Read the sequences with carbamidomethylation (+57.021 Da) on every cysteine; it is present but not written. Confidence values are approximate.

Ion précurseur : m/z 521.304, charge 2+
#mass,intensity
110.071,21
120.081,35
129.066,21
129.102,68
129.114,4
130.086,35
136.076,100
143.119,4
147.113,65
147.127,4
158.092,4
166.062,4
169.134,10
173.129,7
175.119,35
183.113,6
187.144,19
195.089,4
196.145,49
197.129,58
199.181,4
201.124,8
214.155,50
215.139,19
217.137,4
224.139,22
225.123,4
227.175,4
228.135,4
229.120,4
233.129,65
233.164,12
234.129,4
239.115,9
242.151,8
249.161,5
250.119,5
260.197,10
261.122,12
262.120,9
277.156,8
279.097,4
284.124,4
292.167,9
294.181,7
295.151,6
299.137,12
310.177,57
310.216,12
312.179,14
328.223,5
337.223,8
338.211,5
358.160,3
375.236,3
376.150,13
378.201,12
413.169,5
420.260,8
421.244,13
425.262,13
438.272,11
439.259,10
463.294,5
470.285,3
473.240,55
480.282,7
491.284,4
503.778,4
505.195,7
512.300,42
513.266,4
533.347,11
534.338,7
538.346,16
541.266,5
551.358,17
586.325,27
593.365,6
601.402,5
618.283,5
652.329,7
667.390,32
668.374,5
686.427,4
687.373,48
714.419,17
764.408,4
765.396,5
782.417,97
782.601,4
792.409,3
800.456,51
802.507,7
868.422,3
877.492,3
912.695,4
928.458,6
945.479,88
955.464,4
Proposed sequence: QILTIYYK [very high]
Bond coverage: 6 of 7
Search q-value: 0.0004
Peaks accounted for: 136.076 -> immonium Y; 129.102 -> y1-H2O; 147.113 -> y1; 310.177 -> y2; 473.240 -> y3; 800.456 -> y6; 214.155 -> a2; 687.373 -> y5; 512.300 -> parent-H2O++; 130.086 -> y1-NH3; 586.325 -> y4; 224.139 -> b2-H2O; 714.419 -> b6-H2O; 551.358 -> b5-H2O; 310.216 -> internal ILT-H2O; 378.201 -> internal TIY; 438.272 -> b4-H2O; 439.259 -> b4-NH3; 292.167 -> y2-H2O; 337.223 -> b3-H2O; 242.151 -> b2; 541.266 -> internal TIYY; 328.223 -> internal ILT; 338.211 -> b3-NH3; 225.123 -> b2-NH3; 491.284 -> internal LTIY; 877.492 -> b7-H2O

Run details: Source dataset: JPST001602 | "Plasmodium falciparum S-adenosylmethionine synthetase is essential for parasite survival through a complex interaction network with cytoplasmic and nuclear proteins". Sample details: organism: Plasmodium falciparum; strain: NF54; extract: streptavidin pull-down of biotinylated proteins; method: nanoLC-MS/MS Orbitrap Exploris 480 DDA positive mode. The protein sample was treated with trypsin for digestion. The technique used to fragment the peptides was HCD.